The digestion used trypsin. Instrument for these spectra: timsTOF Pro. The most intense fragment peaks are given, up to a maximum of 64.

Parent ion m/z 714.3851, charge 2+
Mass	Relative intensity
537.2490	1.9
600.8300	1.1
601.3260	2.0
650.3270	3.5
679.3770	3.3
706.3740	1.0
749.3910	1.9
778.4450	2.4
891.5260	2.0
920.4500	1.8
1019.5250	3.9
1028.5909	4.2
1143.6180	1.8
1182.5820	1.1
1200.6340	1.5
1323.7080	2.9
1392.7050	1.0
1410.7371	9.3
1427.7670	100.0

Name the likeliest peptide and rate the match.
NLGDHLVGNVYVK
Match probability: 0.99
Other contenders: nothing close

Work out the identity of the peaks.
679.3770 y6, 778.4450 y7, 891.5260 y8, 1028.5909 y9, 1143.6180 y10, 1200.6340 y11, 600.8300 y11++, 537.2490 b5, 650.3270 b6, 749.3910 b7, 920.4500 b9, 1019.5250 b10, 1182.5820 b11, 1427.7670 parent